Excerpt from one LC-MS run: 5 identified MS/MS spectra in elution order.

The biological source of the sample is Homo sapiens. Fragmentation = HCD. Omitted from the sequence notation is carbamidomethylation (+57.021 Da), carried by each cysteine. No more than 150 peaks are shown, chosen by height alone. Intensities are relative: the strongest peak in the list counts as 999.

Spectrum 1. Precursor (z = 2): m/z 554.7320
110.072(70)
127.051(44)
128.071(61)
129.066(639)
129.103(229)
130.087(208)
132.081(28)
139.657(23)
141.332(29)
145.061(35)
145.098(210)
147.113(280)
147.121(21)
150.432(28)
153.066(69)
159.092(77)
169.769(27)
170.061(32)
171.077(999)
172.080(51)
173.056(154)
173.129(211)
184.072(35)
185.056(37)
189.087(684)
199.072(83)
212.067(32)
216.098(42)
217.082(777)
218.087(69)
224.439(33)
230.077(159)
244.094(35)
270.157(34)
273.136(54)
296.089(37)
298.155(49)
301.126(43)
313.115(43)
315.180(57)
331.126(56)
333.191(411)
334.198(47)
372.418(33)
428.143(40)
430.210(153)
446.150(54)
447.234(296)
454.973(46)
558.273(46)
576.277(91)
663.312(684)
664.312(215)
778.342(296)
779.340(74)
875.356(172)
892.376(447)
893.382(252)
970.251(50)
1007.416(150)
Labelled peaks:
mz,ion
129.10,y(1)-H2O
130.09,y(1)-NH3
147.11,y(1)
159.09,imm(W)
189.09,a(2)
199.07,b(2)-H2O
216.10,internal EN-CO
217.08,b(2)
218.09,b(2) 13C
230.08,internal DN
244.09,internal EN
313.12,b(3)-H2O
315.18,y(2)-H2O
331.13,b(3)
333.19,y(2)
334.20,y(2) 13C
428.14,b(4)-H2O
430.21,y(3)-NH3
446.15,b(4)
447.23,y(3)
558.27,y(4)-H2O
576.28,y(4)
663.31,y(5)
664.31,y(5) 13C
778.34,y(6)
779.34,y(6) 13C
875.36,y(7)-NH3
892.38,y(7)
893.38,y(7) 13C
1007.42,y(8)
Matches:
* TDNDSENWK (prob. 0.99)
Residues whose order the peaks leave open: none

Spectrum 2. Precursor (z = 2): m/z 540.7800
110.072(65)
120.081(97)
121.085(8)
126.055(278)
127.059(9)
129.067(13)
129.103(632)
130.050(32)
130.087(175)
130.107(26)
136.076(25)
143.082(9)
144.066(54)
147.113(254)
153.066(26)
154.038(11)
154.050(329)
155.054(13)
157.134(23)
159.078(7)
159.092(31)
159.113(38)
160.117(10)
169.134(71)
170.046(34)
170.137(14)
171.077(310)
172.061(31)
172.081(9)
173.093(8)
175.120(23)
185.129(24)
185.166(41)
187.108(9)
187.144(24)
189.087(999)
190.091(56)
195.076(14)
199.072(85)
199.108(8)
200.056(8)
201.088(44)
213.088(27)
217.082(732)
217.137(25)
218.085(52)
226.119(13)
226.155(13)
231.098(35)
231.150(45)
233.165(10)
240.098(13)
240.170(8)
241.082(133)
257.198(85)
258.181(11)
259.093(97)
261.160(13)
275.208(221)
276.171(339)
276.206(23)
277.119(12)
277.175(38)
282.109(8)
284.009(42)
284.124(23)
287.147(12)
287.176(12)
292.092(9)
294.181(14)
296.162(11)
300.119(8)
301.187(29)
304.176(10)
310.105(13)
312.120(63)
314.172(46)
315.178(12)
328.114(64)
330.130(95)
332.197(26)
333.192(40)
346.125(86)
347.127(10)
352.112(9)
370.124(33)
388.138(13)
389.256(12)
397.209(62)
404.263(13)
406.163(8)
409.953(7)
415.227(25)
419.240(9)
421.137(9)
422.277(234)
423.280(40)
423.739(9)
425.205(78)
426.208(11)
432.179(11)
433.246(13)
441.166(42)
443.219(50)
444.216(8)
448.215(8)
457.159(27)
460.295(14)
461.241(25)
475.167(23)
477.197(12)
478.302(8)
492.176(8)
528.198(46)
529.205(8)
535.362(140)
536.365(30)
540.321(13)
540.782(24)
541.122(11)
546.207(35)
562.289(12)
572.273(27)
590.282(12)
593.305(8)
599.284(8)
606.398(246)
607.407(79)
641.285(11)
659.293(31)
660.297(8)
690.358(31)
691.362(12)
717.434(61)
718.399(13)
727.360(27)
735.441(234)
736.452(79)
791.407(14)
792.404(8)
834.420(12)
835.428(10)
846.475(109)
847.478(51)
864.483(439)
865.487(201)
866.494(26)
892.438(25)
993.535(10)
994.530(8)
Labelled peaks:
mz,ion
120.08,imm(F)
121.09,imm(F) 13C
129.10,y(1)-H2O
130.09,y(1)-NH3
130.11,y(1)-H2O 13C
147.11,y(1)
157.13,internal AL-CO
173.09,internal EA-CO
185.13,internal AL
189.09,a(2)
190.09,a(2) 13C
199.07,b(2)-H2O
201.09,internal EA
217.08,b(2)
218.09,b(2) 13C
231.10,internal EE-CO
233.17,internal LF-CO
241.08,internal EE-H2O
257.20,y(2)-H2O
258.18,y(2)-NH3
259.09,internal EE
261.16,internal LF
275.21,y(2)
276.17,internal FK
277.18,internal FK 13C
296.16,internal EAL-H2O
312.12,internal EEA-H2O
314.17,internal EAL
315.18,internal EAL 13C
328.11,b(3)-H2O
330.13,internal EEA
332.20,internal ALF
346.13,b(3)
347.13,b(3) 13C
370.12,internal EEE-H2O
388.14,internal EEE
389.26,internal LFK
422.28,y(3)
423.28,y(3) 13C
423.74,y(7)-H2O++
457.16,b(4)-H2O
460.30,internal ALFK
461.24,internal EALF
475.17,b(4)
528.20,b(5)-H2O
529.21,b(5)-H2O 13C
535.36,y(4)
536.37,y(4) 13C
540.78,p++
546.21,b(5)
606.40,y(5)
607.41,y(5) 13C
641.29,b(6)-H2O
659.29,b(6)
660.30,b(6) 13C
717.43,y(6)-H2O
735.44,y(6)
846.48,y(7)-H2O
847.48,y(7)-H2O 13C
864.48,y(7)
865.49,y(7) 13C
866.49,y(7) 13C2
993.54,y(8)
994.53,y(8) 13C
Matches:
* SEEEALFKK (prob. 0.90)
Residues whose order the peaks leave open: none

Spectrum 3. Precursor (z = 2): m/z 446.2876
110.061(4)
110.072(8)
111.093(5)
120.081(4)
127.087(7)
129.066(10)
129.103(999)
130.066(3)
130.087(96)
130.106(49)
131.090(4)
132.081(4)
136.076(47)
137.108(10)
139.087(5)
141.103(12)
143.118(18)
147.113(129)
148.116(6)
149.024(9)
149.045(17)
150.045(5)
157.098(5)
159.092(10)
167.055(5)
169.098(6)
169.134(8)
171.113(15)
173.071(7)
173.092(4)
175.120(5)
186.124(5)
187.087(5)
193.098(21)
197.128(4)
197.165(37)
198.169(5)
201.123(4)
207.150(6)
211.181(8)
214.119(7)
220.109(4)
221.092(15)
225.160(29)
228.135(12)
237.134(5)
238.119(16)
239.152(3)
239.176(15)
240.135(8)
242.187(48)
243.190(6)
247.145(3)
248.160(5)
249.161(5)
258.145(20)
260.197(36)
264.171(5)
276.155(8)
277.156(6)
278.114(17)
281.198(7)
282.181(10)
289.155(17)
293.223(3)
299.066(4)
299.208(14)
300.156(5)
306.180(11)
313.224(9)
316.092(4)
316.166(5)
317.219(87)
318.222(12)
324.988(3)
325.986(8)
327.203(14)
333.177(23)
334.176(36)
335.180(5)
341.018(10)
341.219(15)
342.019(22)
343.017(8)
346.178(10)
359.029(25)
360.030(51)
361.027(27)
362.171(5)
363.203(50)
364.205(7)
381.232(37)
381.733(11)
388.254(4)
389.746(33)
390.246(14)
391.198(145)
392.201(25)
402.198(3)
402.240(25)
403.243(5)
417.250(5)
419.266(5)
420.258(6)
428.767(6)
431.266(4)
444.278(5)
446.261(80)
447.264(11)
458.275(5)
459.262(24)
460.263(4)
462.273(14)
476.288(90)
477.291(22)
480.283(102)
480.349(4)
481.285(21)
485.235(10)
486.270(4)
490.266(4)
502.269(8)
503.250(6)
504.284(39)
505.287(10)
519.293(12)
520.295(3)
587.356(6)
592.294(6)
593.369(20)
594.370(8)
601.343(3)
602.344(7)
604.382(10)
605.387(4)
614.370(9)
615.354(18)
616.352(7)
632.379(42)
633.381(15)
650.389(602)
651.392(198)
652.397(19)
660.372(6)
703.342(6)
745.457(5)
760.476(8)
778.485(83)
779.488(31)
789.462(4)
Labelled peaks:
mz,ion
129.10,y(1)-H2O
130.09,y(1)-NH3
130.11,y(1)-H2O 13C
131.09,y(1)-NH3 13C
136.08,imm(Y)
143.12,internal GL-CO
147.11,y(1)
148.12,y(1) 13C
171.11,internal GL
186.12,internal KG
193.10,internal YG-CO
221.09,internal YG
225.16,b(2)-NH3
242.19,b(2)
243.19,b(2) 13C
249.16,internal LY-CO
260.20,y(2)
277.16,internal LY
281.20,b(3)-H2O
282.18,b(3)-NH3
299.21,b(3)
317.22,y(3)
318.22,y(3) 13C
334.18,internal GLY
335.18,internal GLY 13C
381.23,y(7)-NH3++
381.73,y(7)-NH3++ 13C
389.75,y(7)++
390.25,y(7)++ 13C
391.20,internal GLYG
392.20,internal GLYG 13C
447.26,internal LYGI
462.27,y(4)-H2O
480.28,y(4)
481.29,y(4) 13C
593.37,y(5)
594.37,y(5) 13C
604.38,a(6)
605.39,a(6) 13C
614.37,b(6)-H2O
615.35,b(6)-NH3
616.35,b(6)-NH3 13C
632.38,b(6)
633.38,b(6) 13C
650.39,y(6)
651.39,y(6) 13C
652.40,y(6) 13C2
745.46,b(7)
778.49,y(7)
779.49,y(7) 13C
Matches:
* IKGLYGIK (prob. 0.99)
Residues whose order the peaks leave open: none

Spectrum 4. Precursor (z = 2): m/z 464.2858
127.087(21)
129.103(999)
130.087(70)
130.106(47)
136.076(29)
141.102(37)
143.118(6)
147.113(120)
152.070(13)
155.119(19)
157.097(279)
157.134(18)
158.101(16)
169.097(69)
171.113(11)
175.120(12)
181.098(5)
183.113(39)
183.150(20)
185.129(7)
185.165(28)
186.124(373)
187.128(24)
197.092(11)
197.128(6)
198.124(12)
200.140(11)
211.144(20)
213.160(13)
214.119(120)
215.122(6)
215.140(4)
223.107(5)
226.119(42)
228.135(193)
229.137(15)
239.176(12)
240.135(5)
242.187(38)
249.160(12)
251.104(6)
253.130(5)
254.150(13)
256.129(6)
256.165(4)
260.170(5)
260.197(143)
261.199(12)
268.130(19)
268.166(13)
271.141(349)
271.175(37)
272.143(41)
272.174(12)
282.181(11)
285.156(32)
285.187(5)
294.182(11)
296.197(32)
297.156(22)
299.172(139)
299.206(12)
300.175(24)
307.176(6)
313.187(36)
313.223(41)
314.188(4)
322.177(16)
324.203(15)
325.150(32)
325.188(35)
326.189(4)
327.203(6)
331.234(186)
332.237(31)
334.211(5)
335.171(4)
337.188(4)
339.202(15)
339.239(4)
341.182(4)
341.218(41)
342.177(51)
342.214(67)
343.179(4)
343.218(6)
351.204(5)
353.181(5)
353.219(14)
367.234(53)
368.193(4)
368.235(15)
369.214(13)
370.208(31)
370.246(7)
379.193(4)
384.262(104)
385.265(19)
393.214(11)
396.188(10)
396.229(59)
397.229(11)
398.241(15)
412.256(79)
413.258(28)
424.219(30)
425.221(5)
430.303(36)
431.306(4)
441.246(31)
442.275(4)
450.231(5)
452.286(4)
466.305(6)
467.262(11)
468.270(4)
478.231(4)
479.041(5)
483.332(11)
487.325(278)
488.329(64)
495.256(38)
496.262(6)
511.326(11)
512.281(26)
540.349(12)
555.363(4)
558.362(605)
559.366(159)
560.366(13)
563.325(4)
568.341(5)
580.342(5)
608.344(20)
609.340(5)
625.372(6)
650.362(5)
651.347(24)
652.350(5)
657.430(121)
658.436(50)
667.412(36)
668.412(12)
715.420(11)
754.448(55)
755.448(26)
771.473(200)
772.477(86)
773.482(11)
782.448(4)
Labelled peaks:
mz,ion
129.10,a(2)
130.09,y(1)-NH3
130.11,a(2) 13C
143.12,internal VA-CO
147.11,y(1)
157.10,b(2)
157.13,internal AL-CO
158.10,b(2) 13C
171.11,internal VA
185.13,internal AL
186.12,internal VN-CO
187.13,internal VN-CO 13C
214.12,internal VN
215.12,internal VN 13C
228.14,internal VAG
229.14,internal VAG 13C
242.19,y(2)-H2O
253.13,b(3)-H2O
260.20,y(2)
261.20,y(2) 13C
271.14,b(3)
272.14,b(3) 13C
285.16,internal NVA
299.17,internal AGVA
300.18,internal AGVA 13C
313.19,internal VNV
313.22,y(3)-H2O
314.19,internal VNV 13C
327.20,internal VAGV
331.23,y(3)
332.24,y(3) 13C
341.22,internal GVAL
342.18,internal NVAG
342.21,a(4)
343.18,internal NVAG 13C
343.22,a(4) 13C
353.18,b(4)-NH3
370.21,b(4)
424.22,b(5)-NH3
425.22,b(5)-NH3 13C
430.30,y(4)
431.31,y(4) 13C
441.25,b(5)
487.33,y(5)
488.33,y(5) 13C
558.36,y(6)
559.37,y(6) 13C
560.37,y(6) 13C2
650.36,b(8)-H2O
651.35,b(8)-NH3
652.35,b(8)-NH3 13C
657.43,y(7)
658.44,y(7) 13C
754.45,y(8)-NH3
755.45,y(8)-NH3 13C
771.47,y(8)
772.48,y(8) 13C
773.48,y(8) 13C2
Matches:
* GVNVAGVALK (prob. 0.99)
Residues whose order the peaks leave open: G1-V2

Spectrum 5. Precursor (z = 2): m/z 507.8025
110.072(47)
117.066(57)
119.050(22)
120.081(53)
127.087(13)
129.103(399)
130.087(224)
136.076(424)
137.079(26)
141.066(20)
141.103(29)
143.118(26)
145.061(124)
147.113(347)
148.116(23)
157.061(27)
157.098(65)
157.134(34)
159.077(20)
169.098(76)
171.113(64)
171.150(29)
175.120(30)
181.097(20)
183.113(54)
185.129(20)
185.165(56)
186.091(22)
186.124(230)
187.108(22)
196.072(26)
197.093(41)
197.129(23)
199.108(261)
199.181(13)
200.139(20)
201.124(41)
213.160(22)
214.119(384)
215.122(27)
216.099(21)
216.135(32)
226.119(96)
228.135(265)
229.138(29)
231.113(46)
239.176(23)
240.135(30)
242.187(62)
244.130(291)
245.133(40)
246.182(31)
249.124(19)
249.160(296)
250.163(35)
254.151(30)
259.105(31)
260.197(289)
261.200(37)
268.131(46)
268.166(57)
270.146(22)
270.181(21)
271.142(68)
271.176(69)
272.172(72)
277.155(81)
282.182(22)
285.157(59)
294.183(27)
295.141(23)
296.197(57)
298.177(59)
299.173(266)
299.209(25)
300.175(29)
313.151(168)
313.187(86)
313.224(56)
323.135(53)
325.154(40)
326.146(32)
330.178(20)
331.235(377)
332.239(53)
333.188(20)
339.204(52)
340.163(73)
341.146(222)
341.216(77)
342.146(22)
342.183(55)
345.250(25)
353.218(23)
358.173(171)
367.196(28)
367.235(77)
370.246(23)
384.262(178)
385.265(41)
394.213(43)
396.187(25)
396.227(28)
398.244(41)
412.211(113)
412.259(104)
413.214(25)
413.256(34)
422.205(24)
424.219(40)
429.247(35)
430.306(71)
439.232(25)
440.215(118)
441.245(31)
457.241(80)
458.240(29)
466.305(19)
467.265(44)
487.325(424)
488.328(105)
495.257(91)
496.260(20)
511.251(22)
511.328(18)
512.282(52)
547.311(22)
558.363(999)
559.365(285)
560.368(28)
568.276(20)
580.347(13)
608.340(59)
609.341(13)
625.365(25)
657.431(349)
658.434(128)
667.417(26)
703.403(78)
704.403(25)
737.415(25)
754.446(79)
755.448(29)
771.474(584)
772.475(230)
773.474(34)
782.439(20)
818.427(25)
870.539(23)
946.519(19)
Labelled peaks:
mz,ion
117.07,a(2)
129.10,y(1)-H2O
130.09,y(1)-NH3
143.12,internal VA-CO
145.06,b(2)
147.11,y(1)
148.12,y(1) 13C
157.10,internal GV
157.13,internal AL-CO
171.11,internal VA
185.13,internal AL
186.12,internal VN-CO
214.12,internal VN
215.12,internal VN 13C
216.14,a(3)
226.12,b(3)-H2O
228.14,internal VAG
229.14,internal VAG 13C
242.19,y(2)-H2O
244.13,b(3)
245.13,b(3) 13C
260.20,y(2)
261.20,y(2) 13C
271.14,internal GVN
285.16,internal NVA
299.17,internal AGVA
300.18,internal AGVA 13C
313.19,internal VNV
313.22,y(3)-H2O
330.18,a(4)
331.24,y(3)
332.24,y(3) 13C
340.16,b(4)-H2O
341.15,b(4)-NH3
342.15,b(4)-NH3 13C
358.17,b(4)
429.25,a(5)
430.31,y(4)
439.23,b(5)-H2O
440.22,b(5)-NH3
457.24,b(5)
458.24,b(5) 13C
487.33,y(5)
488.33,y(5) 13C
511.25,b(6)-NH3
558.36,y(6)
559.37,y(6) 13C
560.37,y(6) 13C2
568.28,b(7)-NH3
657.43,y(7)
658.43,y(7) 13C
754.45,y(8)-NH3
755.45,y(8)-NH3 13C
771.47,y(8)
772.48,y(8) 13C
773.47,y(8) 13C2
870.54,y(9)
Matches:
* SGVNVAGVALK (prob. 0.99)
Residues whose order the peaks leave open: S1-G2